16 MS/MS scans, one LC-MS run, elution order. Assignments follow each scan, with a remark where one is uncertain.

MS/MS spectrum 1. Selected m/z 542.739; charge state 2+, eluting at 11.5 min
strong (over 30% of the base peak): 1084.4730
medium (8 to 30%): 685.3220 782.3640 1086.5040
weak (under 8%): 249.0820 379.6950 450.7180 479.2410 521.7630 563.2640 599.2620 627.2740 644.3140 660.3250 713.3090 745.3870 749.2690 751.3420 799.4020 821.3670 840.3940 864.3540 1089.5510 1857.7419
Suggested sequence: no reliable match
Measured neutral mass: 1083.463 Da

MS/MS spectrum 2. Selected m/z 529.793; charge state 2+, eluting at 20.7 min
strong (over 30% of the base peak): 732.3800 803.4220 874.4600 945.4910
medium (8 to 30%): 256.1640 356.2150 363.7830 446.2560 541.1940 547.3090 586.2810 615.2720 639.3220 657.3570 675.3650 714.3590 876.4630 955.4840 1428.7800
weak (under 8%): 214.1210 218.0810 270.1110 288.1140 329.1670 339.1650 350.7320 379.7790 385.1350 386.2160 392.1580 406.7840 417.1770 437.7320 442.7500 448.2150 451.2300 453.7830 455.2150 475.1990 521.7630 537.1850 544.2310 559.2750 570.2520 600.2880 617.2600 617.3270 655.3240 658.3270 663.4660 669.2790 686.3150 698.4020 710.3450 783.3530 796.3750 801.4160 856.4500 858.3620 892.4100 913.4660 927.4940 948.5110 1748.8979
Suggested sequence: IAADNKLADK
Confidence: 0.60
Also possible: none
Measured neutral mass: 1057.571 Da
Fragment ions: 446.2560 y4 | 803.4220 y7 | 874.4600 y8 | 437.7320 y8(2+) | 945.4910 y9 | 256.1640 b3 | 856.4500 y8-18 | 927.4940 y9-18

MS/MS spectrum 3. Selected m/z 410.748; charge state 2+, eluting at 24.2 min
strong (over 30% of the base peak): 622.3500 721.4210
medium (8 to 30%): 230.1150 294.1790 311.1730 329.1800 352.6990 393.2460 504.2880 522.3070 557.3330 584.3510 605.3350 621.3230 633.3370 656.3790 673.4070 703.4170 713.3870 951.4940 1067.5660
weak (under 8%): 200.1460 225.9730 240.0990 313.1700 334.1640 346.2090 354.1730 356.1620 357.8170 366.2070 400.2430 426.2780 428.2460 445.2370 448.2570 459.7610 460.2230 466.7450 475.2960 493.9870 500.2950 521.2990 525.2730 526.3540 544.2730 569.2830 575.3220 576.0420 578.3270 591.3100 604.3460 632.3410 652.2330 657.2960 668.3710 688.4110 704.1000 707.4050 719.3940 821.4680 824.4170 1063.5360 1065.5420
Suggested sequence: no confident match
Measured neutral mass: 819.481 Da

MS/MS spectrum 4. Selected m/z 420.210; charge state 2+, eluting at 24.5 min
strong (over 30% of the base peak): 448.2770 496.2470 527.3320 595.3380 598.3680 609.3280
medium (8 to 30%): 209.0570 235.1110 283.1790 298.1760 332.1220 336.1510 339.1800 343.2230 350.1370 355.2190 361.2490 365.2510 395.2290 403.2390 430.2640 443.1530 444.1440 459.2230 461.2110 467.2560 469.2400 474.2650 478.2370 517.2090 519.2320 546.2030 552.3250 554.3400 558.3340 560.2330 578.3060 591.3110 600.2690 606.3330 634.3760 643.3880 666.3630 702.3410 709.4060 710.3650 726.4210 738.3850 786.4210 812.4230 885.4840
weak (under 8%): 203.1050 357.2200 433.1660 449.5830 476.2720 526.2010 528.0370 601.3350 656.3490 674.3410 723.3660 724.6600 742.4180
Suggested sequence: EDFSTLK
Confidence: 0.60
Also possible: none
Measured neutral mass: 838.405 Da
Fragment ions: 361.2490 y3 | 448.2770 y4 | 595.3380 y5 | 298.1760 y5(2+) | 710.3650 y6 | 430.2640 y4-18 | 332.1220 int(DFS-18) | 350.1370 int(DFS)

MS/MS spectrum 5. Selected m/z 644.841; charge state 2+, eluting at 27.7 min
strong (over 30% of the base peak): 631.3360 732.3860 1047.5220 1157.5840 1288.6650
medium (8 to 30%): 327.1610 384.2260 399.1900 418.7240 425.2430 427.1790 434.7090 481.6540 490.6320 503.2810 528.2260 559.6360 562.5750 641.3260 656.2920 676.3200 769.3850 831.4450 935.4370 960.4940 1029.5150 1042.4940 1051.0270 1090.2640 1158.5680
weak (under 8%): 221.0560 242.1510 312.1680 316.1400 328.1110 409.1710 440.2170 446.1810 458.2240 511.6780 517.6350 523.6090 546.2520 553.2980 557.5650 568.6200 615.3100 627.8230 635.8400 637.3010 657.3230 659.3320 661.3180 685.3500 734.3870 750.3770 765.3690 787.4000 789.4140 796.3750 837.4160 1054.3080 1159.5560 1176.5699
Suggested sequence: LQSEVDNKVEK
Confidence: 0.70
Also possible: none
Measured neutral mass: 1287.667 Da
Fragment ions: 732.3860 y6 | 831.4450 y7 | 960.4940 y8 | 1047.5220 y9 | 242.1510 b2 | 458.2240 b4 | 1029.5150 y9-18 | 1157.5840 y10-18 | 1158.5680 y10-17 | 440.2170 b4-18 | 635.8400 precursor-18(2+) | 1288.6650 precursor

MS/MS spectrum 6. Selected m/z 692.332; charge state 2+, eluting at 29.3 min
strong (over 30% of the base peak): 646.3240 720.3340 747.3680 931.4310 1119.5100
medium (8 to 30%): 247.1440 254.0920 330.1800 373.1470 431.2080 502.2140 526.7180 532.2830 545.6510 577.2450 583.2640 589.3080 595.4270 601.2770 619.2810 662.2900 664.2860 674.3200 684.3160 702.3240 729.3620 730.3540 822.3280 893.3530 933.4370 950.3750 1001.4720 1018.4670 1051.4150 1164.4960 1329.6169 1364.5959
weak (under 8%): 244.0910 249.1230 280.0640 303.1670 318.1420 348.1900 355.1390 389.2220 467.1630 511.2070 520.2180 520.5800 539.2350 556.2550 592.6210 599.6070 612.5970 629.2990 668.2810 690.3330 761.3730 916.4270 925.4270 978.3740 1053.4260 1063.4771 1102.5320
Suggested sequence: no confident match
Measured neutral mass: 1382.649 Da

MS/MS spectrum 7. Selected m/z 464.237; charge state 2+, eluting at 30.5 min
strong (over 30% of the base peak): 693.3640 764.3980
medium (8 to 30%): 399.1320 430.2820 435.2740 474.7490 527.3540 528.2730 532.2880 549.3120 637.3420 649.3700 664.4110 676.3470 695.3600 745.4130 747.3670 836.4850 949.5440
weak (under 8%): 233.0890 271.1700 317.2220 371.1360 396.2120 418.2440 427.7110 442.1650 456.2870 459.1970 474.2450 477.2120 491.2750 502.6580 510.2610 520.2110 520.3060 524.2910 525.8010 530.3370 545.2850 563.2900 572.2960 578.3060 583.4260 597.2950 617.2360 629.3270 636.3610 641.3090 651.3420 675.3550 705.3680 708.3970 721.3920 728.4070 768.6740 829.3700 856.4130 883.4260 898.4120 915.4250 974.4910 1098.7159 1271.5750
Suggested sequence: YAGSNFLR
Confidence: 0.80
Also possible: none
Measured neutral mass: 926.459 Da
Fragment ions: 435.2740 y3 | 549.3120 y4 | 693.3640 y6 | 764.3980 y7 | 418.2440 y3-17 | 532.2880 y4-17 | 675.3550 y6-18 | 676.3470 y6-17 | 747.3670 y7-17

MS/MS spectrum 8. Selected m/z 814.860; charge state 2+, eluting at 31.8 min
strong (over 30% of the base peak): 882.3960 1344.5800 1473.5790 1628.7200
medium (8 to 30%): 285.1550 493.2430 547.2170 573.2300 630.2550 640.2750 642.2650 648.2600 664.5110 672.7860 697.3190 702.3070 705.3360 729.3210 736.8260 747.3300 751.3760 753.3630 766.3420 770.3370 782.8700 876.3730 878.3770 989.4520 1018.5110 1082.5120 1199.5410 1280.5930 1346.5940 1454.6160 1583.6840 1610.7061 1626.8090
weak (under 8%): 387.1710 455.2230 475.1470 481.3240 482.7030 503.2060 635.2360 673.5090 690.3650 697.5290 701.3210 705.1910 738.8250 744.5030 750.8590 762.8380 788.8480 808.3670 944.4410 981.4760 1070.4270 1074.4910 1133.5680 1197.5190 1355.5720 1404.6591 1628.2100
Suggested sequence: no peptide assigned
Measured neutral mass: 1627.705 Da

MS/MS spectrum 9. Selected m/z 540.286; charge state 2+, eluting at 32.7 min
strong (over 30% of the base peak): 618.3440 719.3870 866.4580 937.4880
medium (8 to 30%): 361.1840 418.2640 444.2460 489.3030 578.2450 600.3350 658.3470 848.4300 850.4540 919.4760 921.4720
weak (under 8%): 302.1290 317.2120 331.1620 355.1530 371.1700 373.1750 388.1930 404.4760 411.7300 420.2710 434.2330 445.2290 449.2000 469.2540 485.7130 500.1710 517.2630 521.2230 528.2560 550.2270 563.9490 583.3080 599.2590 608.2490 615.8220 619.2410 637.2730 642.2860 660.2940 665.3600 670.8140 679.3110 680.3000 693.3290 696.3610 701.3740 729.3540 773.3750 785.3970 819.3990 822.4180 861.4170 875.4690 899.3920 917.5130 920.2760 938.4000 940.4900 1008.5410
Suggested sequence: no peptide assigned
Measured neutral mass: 1078.557 Da

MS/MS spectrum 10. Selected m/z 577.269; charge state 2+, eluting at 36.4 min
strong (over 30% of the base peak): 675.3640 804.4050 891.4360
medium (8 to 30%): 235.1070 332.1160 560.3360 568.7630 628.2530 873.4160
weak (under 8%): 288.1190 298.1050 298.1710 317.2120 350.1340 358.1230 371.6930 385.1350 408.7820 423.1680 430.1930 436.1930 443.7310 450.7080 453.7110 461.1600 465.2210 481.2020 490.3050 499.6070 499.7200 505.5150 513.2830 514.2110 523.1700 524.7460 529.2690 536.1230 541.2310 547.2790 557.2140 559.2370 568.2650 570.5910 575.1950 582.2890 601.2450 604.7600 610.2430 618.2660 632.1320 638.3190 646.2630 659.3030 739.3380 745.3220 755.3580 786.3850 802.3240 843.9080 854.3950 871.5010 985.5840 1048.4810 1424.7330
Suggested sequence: unknown
Measured neutral mass: 1152.523 Da

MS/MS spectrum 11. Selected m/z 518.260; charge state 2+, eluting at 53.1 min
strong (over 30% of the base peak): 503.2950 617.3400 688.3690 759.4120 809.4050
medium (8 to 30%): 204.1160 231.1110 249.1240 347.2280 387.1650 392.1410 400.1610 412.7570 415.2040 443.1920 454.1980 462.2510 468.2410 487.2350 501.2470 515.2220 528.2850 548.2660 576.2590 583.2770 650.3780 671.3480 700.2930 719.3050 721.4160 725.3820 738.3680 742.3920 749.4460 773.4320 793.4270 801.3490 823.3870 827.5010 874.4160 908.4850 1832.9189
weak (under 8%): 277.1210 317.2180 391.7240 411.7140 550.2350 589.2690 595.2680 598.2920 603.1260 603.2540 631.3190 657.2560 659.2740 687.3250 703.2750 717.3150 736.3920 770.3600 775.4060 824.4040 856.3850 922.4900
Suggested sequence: EFAANWLGK
Confidence: 0.90
Also possible: none
Modifications: none
Calculated monoisotopic mass: 1034.5185 Da
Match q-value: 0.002
Measured neutral mass: 1034.505 Da
Fragment ions: 317.2180 y3 | 503.2950 y4 | 617.3400 y5 | 688.3690 y6 | 759.4120 y7 | 277.1210 b2 | 719.3050 b6 | 671.3480 y6-17 | 742.3920 y7-17 | 515.2220 b5-18 | 249.1240 a2

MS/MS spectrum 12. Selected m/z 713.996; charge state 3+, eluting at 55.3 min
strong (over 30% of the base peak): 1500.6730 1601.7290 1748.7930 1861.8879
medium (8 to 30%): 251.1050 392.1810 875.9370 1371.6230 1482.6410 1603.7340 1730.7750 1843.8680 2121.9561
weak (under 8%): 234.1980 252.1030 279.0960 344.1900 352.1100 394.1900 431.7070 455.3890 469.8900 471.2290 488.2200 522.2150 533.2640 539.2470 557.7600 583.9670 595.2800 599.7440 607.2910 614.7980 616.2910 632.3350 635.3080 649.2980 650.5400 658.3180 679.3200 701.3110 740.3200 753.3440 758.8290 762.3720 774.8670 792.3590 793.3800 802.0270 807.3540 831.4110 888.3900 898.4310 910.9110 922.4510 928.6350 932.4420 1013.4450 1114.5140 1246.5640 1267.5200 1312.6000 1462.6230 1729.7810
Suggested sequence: DYLFTEGSITDHEVNANSK
Confidence: 0.99
Also possible: none
Modifications: none
Calculated monoisotopic mass: 2138.9756 Da
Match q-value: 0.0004
Measured neutral mass: 2138.966 Da
Fragment ions: 533.2640 y5 | 632.3350 y6 | 898.4310 y8 | 1013.4450 y9 | 1114.5140 y10 | 557.7600 y10(2+) | 1371.6230 y13 | 1500.6730 y14 | 1601.7290 y15 | 1748.7930 y16 | 1861.8879 y17 | 279.0960 b2 | 392.1810 b3 | 539.2470 b4 | 649.2980 y12-17(2+) | 792.3590 y15-18(2+) | 1730.7750 y16-18 | 1843.8680 y17-18 | 922.4510 y17-18(2+) | 888.3900 b16-17(2+) | 251.1050 a2

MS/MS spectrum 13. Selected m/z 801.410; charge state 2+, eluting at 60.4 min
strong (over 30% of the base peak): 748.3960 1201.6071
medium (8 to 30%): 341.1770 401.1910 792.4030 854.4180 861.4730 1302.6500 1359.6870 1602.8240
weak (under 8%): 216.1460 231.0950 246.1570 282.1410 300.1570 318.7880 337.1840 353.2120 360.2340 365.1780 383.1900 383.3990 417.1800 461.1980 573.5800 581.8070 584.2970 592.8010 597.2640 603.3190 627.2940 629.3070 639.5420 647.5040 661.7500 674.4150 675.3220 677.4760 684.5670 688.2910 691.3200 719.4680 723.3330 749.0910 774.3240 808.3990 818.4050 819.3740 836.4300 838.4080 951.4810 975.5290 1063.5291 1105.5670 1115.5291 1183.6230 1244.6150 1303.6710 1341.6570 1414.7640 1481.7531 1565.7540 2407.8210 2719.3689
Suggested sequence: unknown
Measured neutral mass: 1600.805 Da

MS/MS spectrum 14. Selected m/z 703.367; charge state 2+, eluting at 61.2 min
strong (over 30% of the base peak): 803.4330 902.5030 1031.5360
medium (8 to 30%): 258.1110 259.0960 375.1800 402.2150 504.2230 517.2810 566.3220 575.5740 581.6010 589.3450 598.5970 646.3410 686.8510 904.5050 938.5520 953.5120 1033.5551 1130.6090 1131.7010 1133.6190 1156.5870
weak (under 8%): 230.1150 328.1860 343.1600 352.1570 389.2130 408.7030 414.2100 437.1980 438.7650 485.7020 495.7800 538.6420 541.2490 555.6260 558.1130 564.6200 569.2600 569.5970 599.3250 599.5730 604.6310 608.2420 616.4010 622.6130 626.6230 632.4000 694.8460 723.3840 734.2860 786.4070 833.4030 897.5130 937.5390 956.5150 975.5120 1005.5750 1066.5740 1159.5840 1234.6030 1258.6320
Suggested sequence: no reliable match
Measured neutral mass: 1404.719 Da

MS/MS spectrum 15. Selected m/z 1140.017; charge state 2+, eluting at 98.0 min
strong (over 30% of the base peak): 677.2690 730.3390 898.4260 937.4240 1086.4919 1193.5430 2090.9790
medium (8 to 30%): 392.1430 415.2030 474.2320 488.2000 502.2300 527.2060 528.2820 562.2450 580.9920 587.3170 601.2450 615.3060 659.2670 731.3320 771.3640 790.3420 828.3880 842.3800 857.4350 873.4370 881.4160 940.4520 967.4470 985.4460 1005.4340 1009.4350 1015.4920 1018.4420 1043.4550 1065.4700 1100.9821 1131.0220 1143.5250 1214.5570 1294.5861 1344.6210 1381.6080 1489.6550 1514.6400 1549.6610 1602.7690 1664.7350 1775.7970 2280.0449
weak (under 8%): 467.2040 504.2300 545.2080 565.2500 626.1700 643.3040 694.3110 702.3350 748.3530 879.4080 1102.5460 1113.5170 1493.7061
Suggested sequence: no peptide assigned
Measured neutral mass: 2278.019 Da

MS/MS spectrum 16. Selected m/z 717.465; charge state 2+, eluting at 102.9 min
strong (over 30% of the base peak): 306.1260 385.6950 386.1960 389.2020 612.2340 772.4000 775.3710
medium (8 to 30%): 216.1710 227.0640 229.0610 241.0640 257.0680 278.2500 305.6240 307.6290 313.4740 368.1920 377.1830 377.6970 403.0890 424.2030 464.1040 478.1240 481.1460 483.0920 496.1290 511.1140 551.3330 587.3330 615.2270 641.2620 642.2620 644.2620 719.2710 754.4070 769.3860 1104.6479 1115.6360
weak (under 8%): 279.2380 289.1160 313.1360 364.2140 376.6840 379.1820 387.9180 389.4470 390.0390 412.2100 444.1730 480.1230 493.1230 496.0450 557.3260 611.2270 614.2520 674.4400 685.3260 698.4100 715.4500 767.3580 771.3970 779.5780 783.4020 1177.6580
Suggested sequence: unidentified
Measured neutral mass: 1432.915 Da

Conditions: Proteolytic enzyme: trypsin. The spectra were recorded on timsTOF Pro.